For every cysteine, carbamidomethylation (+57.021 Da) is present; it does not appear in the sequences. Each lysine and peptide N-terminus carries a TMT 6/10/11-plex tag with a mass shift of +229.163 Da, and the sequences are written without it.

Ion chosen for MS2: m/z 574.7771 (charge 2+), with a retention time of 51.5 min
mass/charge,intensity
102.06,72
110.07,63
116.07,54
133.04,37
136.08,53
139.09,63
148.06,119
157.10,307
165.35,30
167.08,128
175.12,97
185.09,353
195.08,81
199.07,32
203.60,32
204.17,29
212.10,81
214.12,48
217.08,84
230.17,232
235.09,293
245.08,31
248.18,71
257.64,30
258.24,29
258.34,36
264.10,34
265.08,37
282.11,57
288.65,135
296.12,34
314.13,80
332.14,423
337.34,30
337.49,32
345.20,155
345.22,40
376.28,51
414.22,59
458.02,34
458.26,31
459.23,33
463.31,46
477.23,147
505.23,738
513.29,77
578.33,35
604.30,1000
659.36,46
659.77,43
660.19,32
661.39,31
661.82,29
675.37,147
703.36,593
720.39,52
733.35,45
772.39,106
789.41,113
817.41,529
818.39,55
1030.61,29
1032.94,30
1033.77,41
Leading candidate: DCVVNPSE
Reliability: 99%
Monoisotopic mass: 1147.5382 Da
Error: +1.2 ppm
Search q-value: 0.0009
Source protein: Threonine synthase-like 2 (Thnsl2, Q80W22)
Location: 476-483
Species: Mus musculus
Order not shown by the fragments: none
Peak labels:
- b3, 604.30
- b2, 505.23
- b4, 703.36
- b5, 817.41
- y3, 332.14
- int. PS, 185.09
- int. PS-CO, 157.10
- y2, 235.09
- cleaved tag, 230.17
- b1, 345.20
- a2, 477.23
- a4, 675.37
- int. PS-H2O, 167.08
- y1, 148.06
- a5, 789.41
- y2-H2O, 217.08
- int. NP, 212.10
- y3-H2O, 314.13
- imm. E, 102.06
- int. VN, 214.12
- imm. C(cam), 133.04

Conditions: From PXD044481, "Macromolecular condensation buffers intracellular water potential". The sample was taken from Mus musculus. Conditions of this sample: material: primary lung fibroblasts; tmt channels: control, hypoosmotic, hyperosmotic, low temperature, high temperature (duplicates) mixed in one run. Proteins were digested with trypsin. Instrument: Q Exactive, HCD.